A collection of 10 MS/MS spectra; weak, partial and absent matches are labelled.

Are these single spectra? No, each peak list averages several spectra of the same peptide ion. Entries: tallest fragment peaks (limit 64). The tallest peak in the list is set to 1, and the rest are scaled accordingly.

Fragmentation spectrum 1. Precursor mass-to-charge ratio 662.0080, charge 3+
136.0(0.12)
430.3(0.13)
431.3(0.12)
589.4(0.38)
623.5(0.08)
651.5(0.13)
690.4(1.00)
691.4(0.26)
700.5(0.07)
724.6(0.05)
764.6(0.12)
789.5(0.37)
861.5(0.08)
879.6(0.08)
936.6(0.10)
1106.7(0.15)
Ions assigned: 589.4 y5, 623.5 a6, 651.5 b6, 690.4 y6, 691.4 y6+i, 764.6 b7, 789.5 y7, 861.5 b8-H2O, 879.6 b8, 936.6 b9, 1106.7 b11-H2O
Shortlist:
1. SSLLLHIDGSTAVTENNGR [very likely]
Modified residues: none; Chemical formula: C82H138N26O31; Monoisotopic mass: 1983.0021 Da

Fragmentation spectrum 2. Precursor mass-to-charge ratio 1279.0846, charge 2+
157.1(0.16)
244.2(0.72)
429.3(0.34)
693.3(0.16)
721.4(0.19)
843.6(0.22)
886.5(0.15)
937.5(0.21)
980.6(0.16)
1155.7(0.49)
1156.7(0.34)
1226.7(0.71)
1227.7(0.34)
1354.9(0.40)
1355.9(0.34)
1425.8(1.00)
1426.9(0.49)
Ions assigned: 244.2 y2, 429.3 y4, 886.5 b7-H2O, 1155.7 y11, 1156.7 y11+i, 1226.7 y12, 1227.7 y12+i, 1354.9 y13, 1355.9 y13+i, 1425.8 y14, 1426.9 y14+i
Shortlist:
1. TMEM(ox)MYTDIAQALEANGIEANPK [long shot]
2. TMEMM(ox)YTDIAQALEANGIEANPK [long shot]
3. TM(ox)EMMYTDIAQALEANGIEANPK [long shot]

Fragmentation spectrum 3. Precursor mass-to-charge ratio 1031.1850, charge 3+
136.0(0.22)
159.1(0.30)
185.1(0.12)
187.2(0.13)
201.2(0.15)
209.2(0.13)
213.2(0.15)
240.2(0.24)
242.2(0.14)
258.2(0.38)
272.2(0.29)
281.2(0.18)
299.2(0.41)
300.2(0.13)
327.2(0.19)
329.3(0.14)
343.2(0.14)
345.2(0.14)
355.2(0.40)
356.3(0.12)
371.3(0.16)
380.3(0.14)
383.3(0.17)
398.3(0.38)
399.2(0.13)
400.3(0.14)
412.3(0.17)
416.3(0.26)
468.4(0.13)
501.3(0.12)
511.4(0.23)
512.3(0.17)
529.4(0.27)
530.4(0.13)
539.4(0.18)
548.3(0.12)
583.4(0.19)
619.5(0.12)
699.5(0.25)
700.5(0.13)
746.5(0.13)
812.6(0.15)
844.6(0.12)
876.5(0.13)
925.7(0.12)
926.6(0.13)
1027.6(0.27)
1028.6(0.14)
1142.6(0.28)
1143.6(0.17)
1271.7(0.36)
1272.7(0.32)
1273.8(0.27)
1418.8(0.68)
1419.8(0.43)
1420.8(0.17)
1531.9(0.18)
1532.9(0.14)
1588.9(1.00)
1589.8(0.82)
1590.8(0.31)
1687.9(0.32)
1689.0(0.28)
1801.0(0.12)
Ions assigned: 136.0 immonium Y, 159.1 b2, 201.2 y2-NH3, 240.2 b3-H2O, 258.2 b3, 327.2 b4-H2O, 329.3 b7²⁺, 345.2 b4, 355.2 y3, 356.3 y3+i, 398.3 b5-H2O, 399.2 b5-H2O+i, 416.3 b5, 468.4 y4, 511.4 b6-H2O, 529.4 b6, 530.4 b6+i, 539.4 y5, 699.5 y6, 700.5 y6+i, 812.6 y7, 844.6 y15²⁺, 926.6 y8, 1027.6 y9, 1028.6 y9+i, 1142.6 y10, 1143.6 y10+i, 1271.7 y11, 1272.7 y11+i, 1418.8 y12, 1419.8 y12+i, 1531.9 y13, 1532.9 y13+i, 1588.9 y14, 1589.8 y14+i, 1687.9 y15, 1689.0 y15+i, 1801.0 y16
Shortlist:
1. SAVSALQEAAEAYLVGLFEDTNLC(cam)AIHAK [near certain]
Modified residues: carbamidomethylation on C24; Chemical formula: C136H215N35O45S; Monoisotopic mass: 3090.5332 Da

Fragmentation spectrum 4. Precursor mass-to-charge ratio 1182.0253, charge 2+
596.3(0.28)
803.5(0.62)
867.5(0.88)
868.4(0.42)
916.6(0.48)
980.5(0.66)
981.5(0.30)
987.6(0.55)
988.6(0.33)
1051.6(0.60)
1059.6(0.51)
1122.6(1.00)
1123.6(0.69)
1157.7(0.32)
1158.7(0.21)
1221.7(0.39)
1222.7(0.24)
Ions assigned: 867.5 y8, 868.4 y8+i, 980.5 y9, 981.5 y9+i, 1051.6 y10, 1122.6 y11, 1123.6 y11+i, 1221.7 y12, 1222.7 y12+i
Shortlist:
1. S(ph)SSAIGESDDLVAALSGM(ox)NLSSR [long shot]
2. SSSAIGES(ph)DDLVAALSGM(ox)NLSSR [long shot]
3. SSS(ph)AIGESDDLVAALSGM(ox)NLSSR [long shot]
4. SS(ph)SAIGESDDLVAALSGM(ox)NLSSR [long shot]

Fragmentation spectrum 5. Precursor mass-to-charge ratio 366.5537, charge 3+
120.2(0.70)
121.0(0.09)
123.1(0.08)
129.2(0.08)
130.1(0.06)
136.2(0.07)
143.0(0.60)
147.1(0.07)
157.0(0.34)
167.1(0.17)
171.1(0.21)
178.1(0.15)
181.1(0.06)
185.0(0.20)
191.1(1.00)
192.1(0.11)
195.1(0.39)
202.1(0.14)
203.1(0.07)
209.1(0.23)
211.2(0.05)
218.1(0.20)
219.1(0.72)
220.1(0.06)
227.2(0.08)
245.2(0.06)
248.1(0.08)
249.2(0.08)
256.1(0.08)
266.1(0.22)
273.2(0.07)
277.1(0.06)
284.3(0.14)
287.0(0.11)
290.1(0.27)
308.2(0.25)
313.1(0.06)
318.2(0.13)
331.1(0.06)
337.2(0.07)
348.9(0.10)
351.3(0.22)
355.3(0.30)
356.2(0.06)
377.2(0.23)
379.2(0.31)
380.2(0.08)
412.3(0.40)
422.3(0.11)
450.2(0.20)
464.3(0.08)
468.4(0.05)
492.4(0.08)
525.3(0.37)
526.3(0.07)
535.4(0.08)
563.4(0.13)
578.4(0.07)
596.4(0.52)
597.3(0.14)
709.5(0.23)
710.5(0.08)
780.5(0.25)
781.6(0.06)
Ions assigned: 120.2 immonium F, 129.2 y1-H2O, 143.0 a2, 147.1 y1, 171.1 b2, 218.1 y2, 318.2 b3, 337.2 y3-H2O, 355.3 y3, 356.2 y3+i, 412.3 y4, 464.3 y9²⁺, 525.3 y5, 526.3 y5+i, 596.4 y6, 597.3 y6+i, 709.5 y7, 710.5 y7+i, 780.5 y8, 781.6 y8+i
Shortlist:
1. VAFALALGHAK [near certain]
Modified residues: none; Chemical formula: C52H84N14O12; Monoisotopic mass: 1096.6393 Da

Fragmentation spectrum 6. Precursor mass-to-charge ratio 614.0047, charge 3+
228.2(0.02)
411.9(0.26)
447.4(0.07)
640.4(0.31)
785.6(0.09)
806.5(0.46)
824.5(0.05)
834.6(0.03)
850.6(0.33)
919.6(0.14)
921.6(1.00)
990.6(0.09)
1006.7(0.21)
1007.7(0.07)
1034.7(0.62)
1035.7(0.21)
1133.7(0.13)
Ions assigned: 640.4 b6, 806.5 y8, 850.6 b8, 919.6 y9, 921.6 b9, 990.6 y10, 1006.7 a10, 1034.7 b10, 1035.7 b10+i, 1133.7 b11
Shortlist:
1. TVRPEGPLALVVGMASDK [very likely]
Modified residues: none; Chemical formula: C80H138N22O25S; Monoisotopic mass: 1838.9924 Da

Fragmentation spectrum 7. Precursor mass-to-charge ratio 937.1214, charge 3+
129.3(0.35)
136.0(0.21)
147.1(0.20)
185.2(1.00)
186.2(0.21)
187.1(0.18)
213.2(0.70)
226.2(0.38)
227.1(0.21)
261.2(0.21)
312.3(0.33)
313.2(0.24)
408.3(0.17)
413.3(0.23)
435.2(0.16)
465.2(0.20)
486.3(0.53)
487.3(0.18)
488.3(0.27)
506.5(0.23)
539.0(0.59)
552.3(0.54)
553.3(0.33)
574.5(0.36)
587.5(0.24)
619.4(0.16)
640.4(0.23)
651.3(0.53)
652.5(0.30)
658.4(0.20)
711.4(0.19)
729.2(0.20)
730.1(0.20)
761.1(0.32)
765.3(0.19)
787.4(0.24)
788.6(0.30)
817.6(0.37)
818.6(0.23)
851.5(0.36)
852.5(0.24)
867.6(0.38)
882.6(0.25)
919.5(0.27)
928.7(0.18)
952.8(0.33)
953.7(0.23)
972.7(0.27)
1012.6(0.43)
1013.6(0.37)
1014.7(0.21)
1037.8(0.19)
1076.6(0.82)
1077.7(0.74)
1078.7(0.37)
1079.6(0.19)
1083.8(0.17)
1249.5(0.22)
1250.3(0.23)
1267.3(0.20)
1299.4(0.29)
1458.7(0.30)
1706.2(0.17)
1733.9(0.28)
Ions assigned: 136.0 immonium Y, 147.1 y1, 185.2 a2, 213.2 b2, 261.2 y2, 312.3 b3, 408.3 y3, 465.2 y4, 539.0 y10²⁺, 552.3 y5, 574.5 y11²⁺, 651.3 y6, 658.4 y13-H2O²⁺, 817.6 b7, 818.6 b7+i, 851.5 y8, 852.5 y8+i, 867.6 b16²⁺, 1076.6 y10, 1249.5 y23²⁺, 1299.4 y24²⁺, 1458.7 b13-H2O, 1733.9 b16
Shortlist:
1. VIVYEGRPSIDC(cam)SAN(deam)APQSLVSGM(ox)NK [very likely]
Modified residues: carbamidomethylation on C12, deamidation on N15 and oxidation on M24; Chemical formula: C118H193N33O42S2; Monoisotopic mass: 2808.3422 Da

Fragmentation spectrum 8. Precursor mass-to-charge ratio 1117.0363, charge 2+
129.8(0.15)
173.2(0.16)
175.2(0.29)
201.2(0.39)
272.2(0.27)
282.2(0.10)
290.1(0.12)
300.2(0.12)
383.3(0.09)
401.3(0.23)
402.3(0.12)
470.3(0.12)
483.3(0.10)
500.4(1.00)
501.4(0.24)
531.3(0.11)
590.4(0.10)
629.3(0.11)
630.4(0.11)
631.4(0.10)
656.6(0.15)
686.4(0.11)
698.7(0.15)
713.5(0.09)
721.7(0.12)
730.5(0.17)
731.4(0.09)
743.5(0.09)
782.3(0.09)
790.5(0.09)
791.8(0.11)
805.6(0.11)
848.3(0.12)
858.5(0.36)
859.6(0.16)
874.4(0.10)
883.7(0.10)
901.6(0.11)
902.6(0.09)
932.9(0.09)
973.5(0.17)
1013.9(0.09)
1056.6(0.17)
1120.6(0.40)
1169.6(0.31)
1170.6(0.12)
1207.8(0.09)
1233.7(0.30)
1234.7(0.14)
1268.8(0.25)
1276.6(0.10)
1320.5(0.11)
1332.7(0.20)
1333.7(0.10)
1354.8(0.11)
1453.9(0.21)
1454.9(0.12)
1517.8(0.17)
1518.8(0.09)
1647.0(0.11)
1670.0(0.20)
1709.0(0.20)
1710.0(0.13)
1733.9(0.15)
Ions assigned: 173.2 a2, 175.2 y1, 201.2 b2, 272.2 b3, 290.1 y2, 383.3 b4-H2O, 401.3 b4, 483.3 y4-NH3 or b5-NH3, 500.4 y4 or b5, 629.3 y5, 713.5 y6-NH3, 730.5 y6, 731.4 y6+i, 858.5 y7, 859.6 y7+i, 901.6 b9, 973.5 y8, 1120.6 y9, 1233.7 y10, 1234.7 y10+i, 1332.7 y11, 1333.7 y11+i, 1517.8 y13, 1518.8 y13+i, 1647.0 y14, 1733.9 y15 or b16
Shortlist:
1. SLAEVSEGQVIM(ox)DQTEPLDR [near certain]
Modified residues: oxidation on M12; Chemical formula: C92H153N25O37S; Monoisotopic mass: 2232.0580 Da

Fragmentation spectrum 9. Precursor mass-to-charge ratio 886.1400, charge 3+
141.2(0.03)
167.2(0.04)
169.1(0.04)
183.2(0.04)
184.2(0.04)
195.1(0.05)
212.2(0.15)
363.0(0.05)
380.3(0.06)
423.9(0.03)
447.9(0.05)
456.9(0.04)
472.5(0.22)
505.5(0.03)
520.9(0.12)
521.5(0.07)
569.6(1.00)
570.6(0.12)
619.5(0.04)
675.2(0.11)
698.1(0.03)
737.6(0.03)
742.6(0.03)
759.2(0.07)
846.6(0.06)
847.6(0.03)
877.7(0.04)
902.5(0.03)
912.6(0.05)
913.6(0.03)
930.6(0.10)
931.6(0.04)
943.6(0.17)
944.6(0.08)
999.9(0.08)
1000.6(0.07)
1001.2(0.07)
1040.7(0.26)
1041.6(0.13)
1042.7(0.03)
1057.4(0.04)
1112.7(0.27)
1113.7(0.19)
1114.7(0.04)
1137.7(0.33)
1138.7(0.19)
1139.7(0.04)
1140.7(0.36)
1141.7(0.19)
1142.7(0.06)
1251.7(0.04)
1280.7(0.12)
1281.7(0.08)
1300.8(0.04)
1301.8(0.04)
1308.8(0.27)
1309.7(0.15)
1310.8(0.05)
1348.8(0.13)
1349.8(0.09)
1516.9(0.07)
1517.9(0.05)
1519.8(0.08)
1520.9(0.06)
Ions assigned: 423.9 y8²⁺, 472.5 y9²⁺, 520.9 y10²⁺, 569.6 y11²⁺, 619.5 b12²⁺, 675.2 y13²⁺, 742.6 b7, 759.2 y15²⁺, 846.6 y8, 847.6 y8+i, 902.5 a9, 912.6 b9-H2O, 930.6 b9, 931.6 b9+i, 943.6 y9, 944.6 y9+i, 1040.7 y10, 1041.6 y10+i, 1112.7 a11, 1137.7 y11, 1138.7 y11+i, 1140.7 b11, 1251.7 y12, 1280.7 a13, 1308.8 b13, 1309.7 b13+i, 1348.8 y13, 1349.8 y13+i, 1516.9 y15, 1517.9 y15+i, 1519.8 b15, 1520.9 b15+i
Shortlist:
1. RQPSTTASTPIPAPNPPPPSLSSSLR [very likely]
Modified residues: none; Chemical formula: C115H190N34O38; Monoisotopic mass: 2655.3980 Da

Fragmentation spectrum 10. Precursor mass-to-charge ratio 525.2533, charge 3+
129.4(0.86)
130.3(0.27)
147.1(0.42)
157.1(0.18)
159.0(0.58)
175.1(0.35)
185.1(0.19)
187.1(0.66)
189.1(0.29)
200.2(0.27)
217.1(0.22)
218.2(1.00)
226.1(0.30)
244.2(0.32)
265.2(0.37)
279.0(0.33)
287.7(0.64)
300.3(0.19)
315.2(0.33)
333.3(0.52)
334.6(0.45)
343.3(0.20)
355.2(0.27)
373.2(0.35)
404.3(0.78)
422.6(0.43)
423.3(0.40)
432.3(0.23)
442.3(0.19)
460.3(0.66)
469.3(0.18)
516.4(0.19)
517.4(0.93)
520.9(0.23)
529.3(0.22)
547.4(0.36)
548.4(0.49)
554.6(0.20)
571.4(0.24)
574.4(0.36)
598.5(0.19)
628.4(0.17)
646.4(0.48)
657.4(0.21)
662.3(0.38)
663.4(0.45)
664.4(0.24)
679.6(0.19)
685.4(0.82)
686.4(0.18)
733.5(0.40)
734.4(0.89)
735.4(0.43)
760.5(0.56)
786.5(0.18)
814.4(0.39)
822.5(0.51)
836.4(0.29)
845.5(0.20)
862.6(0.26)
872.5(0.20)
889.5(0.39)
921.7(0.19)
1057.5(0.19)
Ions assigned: 147.1 y1, 187.1 b3²⁺, 189.1 a2, 200.2 y2-H2O or b2-NH3, 217.1 b2, 218.2 y2, 333.3 y3, 343.3 b6²⁺, 355.2 b3-H2O, 373.2 b3, 404.3 y4, 442.3 b4-H2O, 460.3 b4, 517.4 y5, 529.3 b9²⁺ or a5, 628.4 y6-H2O, 646.4 y6, 657.4 a6, 679.6 y12²⁺, 685.4 b6, 686.4 b6+i, 760.5 y7, 814.4 b7, 872.5 y8-NH3, 889.5 y8, 1057.5 b9
Shortlist:
1. SERSPQENELADAK [near certain]
Modified residues: none; Chemical formula: C63H104N20O27; Monoisotopic mass: 1572.7380 Da

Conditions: Taxonomy: Zea mays. Frag. method: HCD. Fragment tolerance: 0.5 m/z.